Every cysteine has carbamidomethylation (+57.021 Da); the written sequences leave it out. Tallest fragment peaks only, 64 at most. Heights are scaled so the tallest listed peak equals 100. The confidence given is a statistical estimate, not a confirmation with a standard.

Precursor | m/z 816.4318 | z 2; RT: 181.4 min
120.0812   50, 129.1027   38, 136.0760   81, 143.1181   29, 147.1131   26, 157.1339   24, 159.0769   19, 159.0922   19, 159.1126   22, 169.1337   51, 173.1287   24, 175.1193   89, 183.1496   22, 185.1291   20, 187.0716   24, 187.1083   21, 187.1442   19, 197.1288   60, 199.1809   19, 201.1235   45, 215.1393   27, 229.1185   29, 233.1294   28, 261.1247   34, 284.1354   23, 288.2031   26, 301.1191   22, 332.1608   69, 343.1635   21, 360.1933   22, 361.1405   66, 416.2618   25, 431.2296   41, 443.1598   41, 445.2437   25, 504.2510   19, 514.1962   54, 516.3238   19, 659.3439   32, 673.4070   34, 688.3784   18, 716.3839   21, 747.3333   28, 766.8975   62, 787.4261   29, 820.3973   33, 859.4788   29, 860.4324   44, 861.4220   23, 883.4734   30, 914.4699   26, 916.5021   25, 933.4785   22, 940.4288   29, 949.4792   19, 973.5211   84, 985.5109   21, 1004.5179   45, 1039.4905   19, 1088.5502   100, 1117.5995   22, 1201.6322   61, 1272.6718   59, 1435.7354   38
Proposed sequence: VPYALDGGWSAVQLR (confidence 0.99)
Modified residues: none
Monoisotopic mass: 1630.8467 Da
Cleavages seen: 12 of 14
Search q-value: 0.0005
Observed mass: 1630.849 Da
Order taken from the database: S10-V12
Marked peaks:
136.0760,immonium Y
157.1339,AL-28 internal
159.0769,SA internal
159.0922,immonium W
169.1337,a2
175.1193,y1
185.1291,AL internal
197.1288,b2
201.1235,LD-28 internal
229.1185,LD internal
233.1294,PY-28 internal
261.1247,PY internal
288.2031,y2
332.1608,PYA internal
343.1635,LDGG internal
360.1933,b3
416.2618,y3
431.2296,b4
445.2437,PYAL internal
659.3439,b6
673.4070,y6
766.8975,y14^2
859.4788,y7
916.5021,y8
973.5211,y9
1088.5502,y10
1201.6322,y11
1272.6718,y12
1435.7354,y13

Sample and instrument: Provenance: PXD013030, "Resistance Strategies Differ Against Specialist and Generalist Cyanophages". enzyme=trypsin. Fragmentation by HCD; spectra measured on Q Exactive.